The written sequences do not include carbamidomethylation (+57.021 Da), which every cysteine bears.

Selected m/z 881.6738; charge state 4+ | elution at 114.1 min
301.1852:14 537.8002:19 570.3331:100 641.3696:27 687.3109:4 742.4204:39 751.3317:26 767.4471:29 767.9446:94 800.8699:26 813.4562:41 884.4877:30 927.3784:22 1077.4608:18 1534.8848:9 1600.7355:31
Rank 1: MQTDTTRENPQAQVPQAADSNQDLAATAPGQLR, high, 90%
Formula: C143H235N47O55S; Precursor mass error: -2.7 ppm; Intensity explained: 65%; Protein match: Ribonucleoside-diphosphate reductase (nrdA, Q88NM8)
Annotated peaks:
301.1852 14 n/a
537.8002 19 n/a
570.3331 100 y5
641.3696 27 y6
687.3109 4 b12(2+)
742.4204 39 y7
751.3317 26 b13(2+)
767.4471 29 n/a
767.9446 94 n/a
800.8699 26 b14(2+)
813.4562 41 y8
884.4877 30 y9
927.3784 22 n/a
1077.4608 18 b9
1534.8848 9 n/a
1600.7355 31 b14

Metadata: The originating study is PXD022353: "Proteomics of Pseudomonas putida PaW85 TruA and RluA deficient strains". The sample analysed here came from Pseudomonas putida KT2440. Experimental condition: strain: PaW85 (KT2440 isogenic); material: whole cells; genotype: wild type; medium: M9 glucose + casamino acids; time: mid-log phase. Protease for the digest: trypsin. The spectra were recorded on LTQ Orbitrap XL.